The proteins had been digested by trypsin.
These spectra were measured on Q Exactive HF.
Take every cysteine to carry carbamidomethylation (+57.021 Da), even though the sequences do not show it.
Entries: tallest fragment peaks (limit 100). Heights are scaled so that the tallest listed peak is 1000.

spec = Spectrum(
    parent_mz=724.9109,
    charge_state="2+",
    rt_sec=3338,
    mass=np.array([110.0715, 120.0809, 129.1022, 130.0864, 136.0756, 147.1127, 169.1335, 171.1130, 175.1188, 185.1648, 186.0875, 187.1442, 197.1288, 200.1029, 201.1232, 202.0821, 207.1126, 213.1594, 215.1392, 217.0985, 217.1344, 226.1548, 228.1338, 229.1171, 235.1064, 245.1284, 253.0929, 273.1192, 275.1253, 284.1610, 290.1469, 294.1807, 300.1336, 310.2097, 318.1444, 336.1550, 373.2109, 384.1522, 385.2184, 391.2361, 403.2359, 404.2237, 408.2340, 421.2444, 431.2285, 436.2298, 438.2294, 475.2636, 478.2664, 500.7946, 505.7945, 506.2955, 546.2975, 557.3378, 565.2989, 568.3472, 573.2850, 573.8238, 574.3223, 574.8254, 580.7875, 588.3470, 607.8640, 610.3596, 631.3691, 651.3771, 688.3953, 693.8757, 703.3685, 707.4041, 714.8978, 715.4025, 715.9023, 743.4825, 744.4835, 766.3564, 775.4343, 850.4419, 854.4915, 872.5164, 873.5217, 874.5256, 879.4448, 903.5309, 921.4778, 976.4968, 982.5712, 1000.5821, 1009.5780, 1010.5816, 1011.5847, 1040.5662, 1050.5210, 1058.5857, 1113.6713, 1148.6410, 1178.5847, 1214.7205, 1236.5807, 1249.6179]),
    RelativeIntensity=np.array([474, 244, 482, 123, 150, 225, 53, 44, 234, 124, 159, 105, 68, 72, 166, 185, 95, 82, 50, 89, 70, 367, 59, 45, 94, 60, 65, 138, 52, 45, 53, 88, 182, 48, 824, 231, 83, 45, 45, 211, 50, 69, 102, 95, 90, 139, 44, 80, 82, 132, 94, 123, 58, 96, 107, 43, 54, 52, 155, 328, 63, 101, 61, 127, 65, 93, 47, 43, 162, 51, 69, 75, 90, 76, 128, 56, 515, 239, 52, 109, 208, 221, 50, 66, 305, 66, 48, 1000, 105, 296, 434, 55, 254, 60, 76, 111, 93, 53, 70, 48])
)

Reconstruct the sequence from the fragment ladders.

The precursor ion (m/z 724.9109, charge 2+) has a neutral mass of 1447.807 Da.

y ladder, read from the C-terminal end, beginning with water plus a proton (19.018):
y1 147.1127: +128.0949 = K
y2 294.1807: +147.0680 = F
y3 391.2361: +97.0554 = P
y4 478.2664: +87.0303 = S
y5 565.2989: +87.0325 = S
y7 775.4343: +210.1354 = perhaps L/I + P (order unknown)
y8 903.5309: +128.0966 = K
y9 1000.5821: +97.0512 = P
y10 1113.6713: +113.0892 = L/I
y11 1214.7205: +101.0492 = T
Spacing between the final y ion and MH+: 234.09 = perhaps A + Y, or F + S, or H + P (order unknown)

b series, N-terminal residue first, counted from a proton (1.007):
b2 235.1064: +234.0991 = perhaps A + Y, or F + S, or H + P (order unknown)
b3 336.1550: +101.0486 = T
b5 546.2975: +210.1425 = perhaps L/I + P (order unknown)
b ion 1058.5857: +512.2882 = an unread stretch
The last b ion falls 372.22 short of MH+ minus water, which corresponds to an unread stretch

Sequence with mass gaps: <gap 234.0991>TLPK<gap 210.1354>SSPFK. L is written for L/I.

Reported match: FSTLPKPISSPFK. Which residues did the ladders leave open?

234.0991: FS, 234.100 by calculation
210.1354: PI, 210.137 by calculation
Whole peptide: calculated 1447.808 Da, measured 1447.807.

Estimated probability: 99%
Peak assignments:
- 147.1127: y(1)
- 294.1807: y(2)
- 391.2361: y(3)
- 478.2664: y(4)
- 565.2989: y(5)
- 775.4343: y(7)
- 903.5309: y(8)
- 1000.5821: y(9)
- 500.7946: y(9)^2
- 1113.6713: y(10)
- 557.3378: y(10)^2
- 1214.7205: y(11)
- 607.8640: y(11)^2
- 651.3771: y(12)^2
- 235.1064: b(2)
- 336.1550: b(3)
- 546.2975: b(5)
- 1058.5857: b(10)
- 129.1022: y(1)-H2O
- 130.0864: y(1)-NH3
- 982.5712: y(9)-H2O
- 217.0985: b(2)-H2O
- 318.1444: b(3)-H2O
- 431.2285: b(4)-H2O
- 207.1126: a(2)
- 715.9023: p-H2O^2
- 610.3596: int(PKPISS)
- 120.0809: imm. F
Further peaks fit a co-eluting peptide: SNAQEAFDLASAAR, charge 2, m/z 725.85; its peaks: y(1) 175.1188, b(2) 202.0821, b(3) 273.1192, y(4) 404.2237, y(5) 475.2636, y(6) 588.3470, y(8) 850.4419, y(9) 921.4778, y(10) 1050.5210, y(11) 1178.5847, y(12) 1249.6179